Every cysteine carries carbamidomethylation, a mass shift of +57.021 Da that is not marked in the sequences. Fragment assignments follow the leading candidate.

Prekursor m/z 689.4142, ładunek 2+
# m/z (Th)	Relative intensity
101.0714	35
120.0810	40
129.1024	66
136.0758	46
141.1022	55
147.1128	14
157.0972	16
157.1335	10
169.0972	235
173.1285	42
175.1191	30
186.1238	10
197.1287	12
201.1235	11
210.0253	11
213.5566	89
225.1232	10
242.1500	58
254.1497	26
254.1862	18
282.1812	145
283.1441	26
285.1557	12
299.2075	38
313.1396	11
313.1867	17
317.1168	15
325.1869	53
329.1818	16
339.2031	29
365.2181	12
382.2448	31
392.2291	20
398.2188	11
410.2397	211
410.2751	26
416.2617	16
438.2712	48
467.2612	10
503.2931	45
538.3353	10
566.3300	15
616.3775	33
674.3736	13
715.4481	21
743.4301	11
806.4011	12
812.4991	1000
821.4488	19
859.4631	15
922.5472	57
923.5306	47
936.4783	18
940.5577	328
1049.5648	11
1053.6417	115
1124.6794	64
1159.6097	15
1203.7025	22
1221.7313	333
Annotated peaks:
812.4991: y8
1221.7313: y12
940.5577: y9
169.0972: int PA
410.2397: int PAIQ
282.1812: int PAI
1053.6417: y10
129.1024: a2
1124.6794: y11
242.1500: int IQ
922.5472: y9-H2O
141.1022: int PA-CO
325.1869: b4
438.2712: b5
923.5306: y9-NH3
503.2931: y5
173.1285: int LS-CO
101.0714: immonium Q
616.3775: y6
175.1191: y1
339.2031: int IQP
410.2751: a5
254.1497: b3
1203.7025: b13
715.4481: y7
313.1867: int AIQ
416.2617: y4
329.1818: int SGLA
157.0972: b2
566.3300: b6
197.1287: int VP
201.1235: int LS
538.3353: a6
Call: GVPAIQPVLSGLAR [near certain]
Modifications: none | Molecular formula: C62H108N18O17 | Theoretical neutral mass: 1376.8140 Da | Error: -0.1 ppm | Bond coverage: 10 of 13 | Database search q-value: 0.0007 | Species: Bos taurus | Neutral mass: 1376.814 Da | Termini: one end was not made by the enzyme | Residues the ladder does not order: G1-V2, G11-A13

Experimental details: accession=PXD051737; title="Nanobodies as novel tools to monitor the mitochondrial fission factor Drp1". The material is from Homo sapiens. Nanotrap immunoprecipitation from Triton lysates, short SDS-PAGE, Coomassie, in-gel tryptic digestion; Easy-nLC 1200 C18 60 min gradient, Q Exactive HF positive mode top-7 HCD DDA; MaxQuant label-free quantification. Experimental condition: strain: HEK293; material: cell lysate pull-down (bound fraction); extract: nanotrap immunoprecipitation. Digested with trypsin. MS/MS acquired on Q Exactive HF. Where isotope peaks gave a fragment's charge, it was converted to its singly charged m/z.